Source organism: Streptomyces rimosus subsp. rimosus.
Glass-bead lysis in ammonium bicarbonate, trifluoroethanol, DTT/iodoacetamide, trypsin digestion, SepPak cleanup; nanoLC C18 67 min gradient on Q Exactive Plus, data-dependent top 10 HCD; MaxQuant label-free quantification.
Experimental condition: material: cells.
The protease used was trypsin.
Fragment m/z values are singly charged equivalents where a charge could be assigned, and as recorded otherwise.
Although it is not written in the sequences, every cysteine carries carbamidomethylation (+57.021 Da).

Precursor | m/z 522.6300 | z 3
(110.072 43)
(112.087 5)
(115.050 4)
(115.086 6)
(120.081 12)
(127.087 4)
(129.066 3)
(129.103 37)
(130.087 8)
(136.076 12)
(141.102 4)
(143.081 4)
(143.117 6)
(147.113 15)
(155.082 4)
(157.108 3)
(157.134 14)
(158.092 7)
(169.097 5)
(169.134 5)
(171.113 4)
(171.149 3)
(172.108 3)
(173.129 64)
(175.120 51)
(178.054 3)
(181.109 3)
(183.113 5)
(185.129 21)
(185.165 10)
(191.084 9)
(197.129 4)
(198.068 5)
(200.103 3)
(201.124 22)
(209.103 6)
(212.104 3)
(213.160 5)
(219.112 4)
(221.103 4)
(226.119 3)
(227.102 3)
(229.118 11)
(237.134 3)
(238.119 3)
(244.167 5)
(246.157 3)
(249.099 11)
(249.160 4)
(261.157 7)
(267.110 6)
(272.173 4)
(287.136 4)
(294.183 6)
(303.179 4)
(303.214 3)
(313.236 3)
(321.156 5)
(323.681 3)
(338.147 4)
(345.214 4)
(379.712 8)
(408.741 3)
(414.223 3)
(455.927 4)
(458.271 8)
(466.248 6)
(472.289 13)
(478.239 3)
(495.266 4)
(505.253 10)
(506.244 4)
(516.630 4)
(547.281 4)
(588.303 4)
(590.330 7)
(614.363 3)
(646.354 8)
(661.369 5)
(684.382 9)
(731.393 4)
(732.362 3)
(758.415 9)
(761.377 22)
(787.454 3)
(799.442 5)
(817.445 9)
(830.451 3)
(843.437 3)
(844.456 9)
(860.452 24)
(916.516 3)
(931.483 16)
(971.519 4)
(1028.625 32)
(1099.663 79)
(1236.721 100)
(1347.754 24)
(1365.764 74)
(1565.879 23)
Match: SIEHALVTSRPTVR (99%)
Mods: none; Elemental formula: C67H116N22O21; Monoisotopic mass: 1564.8685 Da; Matched intensity: 59%; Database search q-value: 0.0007
Labelled peaks: imm H 110.072, imm R-NH3 112.087, y1-H2O 157.108, internal AL-CO 157.134, y1-NH3 158.092, a2 173.129, y1 175.120, internal HA-CO 181.109, b2-H2O 183.113, internal AL 185.129, internal LV-CO 185.165, b2 201.124, internal HA 209.103, internal LV 213.160, internal EH-H2O 249.099, internal EH 267.110, internal EHA 338.147, y7++ 408.741, y12+++ 455.927, y8++ 458.271, y4 472.289, p-H2O+++ 516.630, y7-NH3 799.442, y9 1028.625, y10 1099.663, y11 1236.721, y12-H2O 1347.754, y12 1365.764, p 1565.879